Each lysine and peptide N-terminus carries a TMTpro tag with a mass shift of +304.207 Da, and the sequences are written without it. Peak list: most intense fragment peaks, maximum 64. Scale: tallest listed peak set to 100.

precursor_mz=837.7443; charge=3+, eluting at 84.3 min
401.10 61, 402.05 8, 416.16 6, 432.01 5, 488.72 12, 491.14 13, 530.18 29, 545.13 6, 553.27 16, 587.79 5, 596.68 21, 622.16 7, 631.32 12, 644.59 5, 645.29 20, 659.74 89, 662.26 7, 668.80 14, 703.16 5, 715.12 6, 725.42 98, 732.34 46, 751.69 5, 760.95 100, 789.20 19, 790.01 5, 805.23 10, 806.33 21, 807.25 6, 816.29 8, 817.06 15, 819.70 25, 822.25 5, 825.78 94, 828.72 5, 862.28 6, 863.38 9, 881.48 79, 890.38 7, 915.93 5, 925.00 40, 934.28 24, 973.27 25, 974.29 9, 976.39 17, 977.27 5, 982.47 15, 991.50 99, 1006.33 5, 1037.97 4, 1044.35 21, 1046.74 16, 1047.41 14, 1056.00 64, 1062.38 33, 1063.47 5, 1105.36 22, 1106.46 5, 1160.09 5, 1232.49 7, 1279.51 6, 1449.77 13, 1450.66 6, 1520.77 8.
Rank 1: ADPAFGLESSGIAGTTSDEPER 99%
PTMs: only the fixed ones; Backbone bonds with an ion: 14 of 21; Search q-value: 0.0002; Source protein: SWI/SNF complex subunit SMARCC2 (SMARCC2, Q8TAQ2); Residues: 729-750; Precursor neutral mass: 2510.211 Da; Stretches of unproven order: A1-D2, P3-F5, P20-R22
Interpreted peaks: 760.95 b(13)^2+, 991.50 b(18)^2+ or y(9), 725.42 b(12)^2+, 881.48 b(16)-H2O^2+, 1056.00 b(19)^2+, 401.10 y(3), 732.34 y(6), 925.00 b(17)-H2O^2+, 1062.38 y(10), 530.18 y(4), 973.27 y(9)-H2O, 934.28 y(8), 1105.36 b(8), 1044.35 y(10)-H2O, 806.33 b(5), 645.29 y(5), 789.20 b(14)^2+, 976.39 b(7), 553.27 b(8)^2+, 982.47 b(18)-H2O^2+, 668.80 b(11)^2+, 1047.41 b(19)-H2O^2+ or b(19)-NH3^2+, 491.14 b(2), 1449.77 b(12), 488.72 b(7)^2+, 631.32 a(4), 863.38 b(6), 974.29 y(9)-H2O M+1, 1520.77 b(13), 402.05 y(3) M+1, 890.38 b(16)^2+, 1232.49 y(12), 807.25 b(5) M+1, 1279.51 b(10), 1450.66 b(12) M+1, 715.12 y(6)-NH3, 1063.47 y(10) M+1, 1106.46 b(8) M+1, 977.27 b(7) M+1, 1160.09 b(21)-H2O^2+

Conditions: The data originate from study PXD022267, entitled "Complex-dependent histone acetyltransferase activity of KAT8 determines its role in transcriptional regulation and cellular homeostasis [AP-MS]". The material is from Homo sapiens. Sample conditions: strain: THP-1; material: cells, anti-FLAG immunoprecipitate; treatment: anti-FLAG pull-down; mixed bait: parental, FLAG-KANSL2, FLAG-KANSL3, FLAG-KAT8. Enzyme used for proteolysis: trypsin. Precursors were fragmented using CID; instrument: Orbitrap Fusion Lumos. MS2 resolution: low (0.5 m/z tolerance).